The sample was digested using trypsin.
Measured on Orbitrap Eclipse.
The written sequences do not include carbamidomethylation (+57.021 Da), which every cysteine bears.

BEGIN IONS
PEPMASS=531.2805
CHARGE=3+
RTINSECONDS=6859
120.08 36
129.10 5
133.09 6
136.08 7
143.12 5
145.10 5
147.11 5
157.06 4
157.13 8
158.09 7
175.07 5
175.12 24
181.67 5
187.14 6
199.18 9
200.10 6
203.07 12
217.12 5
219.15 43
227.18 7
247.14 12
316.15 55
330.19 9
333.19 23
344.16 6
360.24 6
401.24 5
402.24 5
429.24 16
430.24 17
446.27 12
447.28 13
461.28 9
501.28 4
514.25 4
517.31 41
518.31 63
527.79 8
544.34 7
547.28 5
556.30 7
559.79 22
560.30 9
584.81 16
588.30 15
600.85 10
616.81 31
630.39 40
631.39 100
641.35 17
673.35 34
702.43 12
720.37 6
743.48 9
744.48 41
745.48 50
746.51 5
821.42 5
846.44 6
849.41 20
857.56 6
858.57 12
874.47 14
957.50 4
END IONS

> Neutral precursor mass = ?
Take the m/z, subtract 1.00728, multiply what remains by 3, and you get 1590.820 Da.

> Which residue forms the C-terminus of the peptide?
Lysine (K).

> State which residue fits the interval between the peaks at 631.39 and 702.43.
The gap amounts to 71.04; the matching residue is alanine (A) at residue mass 71.04.

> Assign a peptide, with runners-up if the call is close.
FVLGGPM(+15.99)GDAGLTGRK (98%)

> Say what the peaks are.
y1	147.11
y3	360.24
y4	461.28
y6	631.39
y7	702.43
y9	874.47
y11^2	559.79
y12^2	588.30
y13^2	616.81
y14^2	673.35
b2	247.14
y1-H2O	129.10
y11-CH4SO^2	527.79
y12-CH4SO^2	556.30
y13-CH4SO^2	584.81
y14-CH4SO^2	641.35
a2	219.15
imm(F)	120.08
Further peaks fit a co-eluting peptide: SDLLIALGTR/2 at m/z 529.81, with y1 175.12, b2 203.07, b3 316.15, y3 333.19, b4 429.24, y4 446.27, y5 517.31, y6 630.39, y7 743.48